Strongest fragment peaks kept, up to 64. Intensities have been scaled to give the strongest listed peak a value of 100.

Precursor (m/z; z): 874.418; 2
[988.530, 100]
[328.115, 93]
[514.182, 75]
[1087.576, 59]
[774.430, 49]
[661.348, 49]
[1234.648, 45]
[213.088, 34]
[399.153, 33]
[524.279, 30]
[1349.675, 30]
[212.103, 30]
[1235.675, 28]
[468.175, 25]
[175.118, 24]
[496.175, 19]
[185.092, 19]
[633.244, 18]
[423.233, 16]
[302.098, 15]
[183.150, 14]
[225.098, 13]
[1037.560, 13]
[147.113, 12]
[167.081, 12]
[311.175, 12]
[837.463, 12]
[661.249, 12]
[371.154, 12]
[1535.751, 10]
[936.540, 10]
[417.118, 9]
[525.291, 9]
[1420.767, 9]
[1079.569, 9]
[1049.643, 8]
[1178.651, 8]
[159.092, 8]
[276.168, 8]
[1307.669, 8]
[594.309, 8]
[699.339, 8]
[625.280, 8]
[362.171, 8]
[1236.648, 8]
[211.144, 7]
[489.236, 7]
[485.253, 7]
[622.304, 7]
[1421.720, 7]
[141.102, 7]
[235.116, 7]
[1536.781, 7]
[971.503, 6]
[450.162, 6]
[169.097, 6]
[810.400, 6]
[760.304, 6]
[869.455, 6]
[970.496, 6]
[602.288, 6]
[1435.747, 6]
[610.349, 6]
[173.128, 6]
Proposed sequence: PDDADFVDVLHTFTR
P(correct): 99%
Matched intensity: 65%
Bond coverage: 12 of 14
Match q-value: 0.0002
Protein match: Lipoprotein lipase (LPL, P06858)
Species: Homo sapiens
Stretches of unproven order: P1-D2, D8-V9
Fragment ions: {"175.118": "y1", "185.092": "a2", "213.088": "b2", "276.168": "y2", "302.098": "internal DDA", "328.115": "b3", "362.171": "internal DFV", "371.154": "a4", "399.153": "b4", "423.233": "y3", "496.175": "b5-H2O", "514.182": "b5", "524.279": "y4", "661.249": "b6", "661.348": "y5", "760.304": "b7", "774.430": "y6", "970.496": "y8-H2O", "971.503": "y8-NH3", "988.530": "y8", "1087.576": "y9", "1234.648": "y10", "1349.675": "y11", "1535.751": "y13"}

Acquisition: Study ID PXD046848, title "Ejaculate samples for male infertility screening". The sample material stems from Homo sapiens. The study compares the proteome of whole ejaculate with the proteomes of seminal plasma and spermatozoa separated from the same ejaculate. The aim is to judge whether ejaculate can serve as a simple specimen for protein markers of male fertility. Semen came from three healthy normozoospermic fertile donors; each fraction was measured by label-free shotgun proteomics with technical replicate injections. Sample conditions: material: whole ejaculate; clinical group: healthy normozoospermic fertile. Proteolysis was carried out with trypsin. MS/MS acquired on Q Exactive HF.